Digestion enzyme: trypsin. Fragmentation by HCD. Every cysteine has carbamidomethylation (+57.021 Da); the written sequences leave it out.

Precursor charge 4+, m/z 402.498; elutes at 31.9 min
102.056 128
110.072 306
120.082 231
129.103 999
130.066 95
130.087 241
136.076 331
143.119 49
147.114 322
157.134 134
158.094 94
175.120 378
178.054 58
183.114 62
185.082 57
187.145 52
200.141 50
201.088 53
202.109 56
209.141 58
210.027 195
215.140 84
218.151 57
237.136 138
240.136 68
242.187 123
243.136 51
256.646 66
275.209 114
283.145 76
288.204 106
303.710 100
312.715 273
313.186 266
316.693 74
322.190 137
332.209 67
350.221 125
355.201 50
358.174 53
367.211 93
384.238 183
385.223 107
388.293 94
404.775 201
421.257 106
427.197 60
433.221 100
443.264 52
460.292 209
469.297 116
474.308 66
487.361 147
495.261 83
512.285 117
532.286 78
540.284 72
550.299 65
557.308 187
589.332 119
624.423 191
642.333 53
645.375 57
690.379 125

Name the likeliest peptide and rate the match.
{"LKGSGNLEAIHVIKK": "secure"}

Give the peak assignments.
147.114 [y1], 275.209 [y2], 388.293 [y3], 487.361 [y4], 624.423 [y5], 312.715 [y5^2], 404.775 [y7^2], 469.297 [y8^2], 242.187 [b2], 443.264 [b5], 557.308 [b6], 129.103 [y1-H2O], 130.087 [y1-NH3], 460.292 [y8-H2O^2], 540.284 [b6-NH3], 322.190 [internal AIH], 350.221 [internal IHV], 421.257 [internal AIHV], 102.056 [imm E], 110.072 [imm H]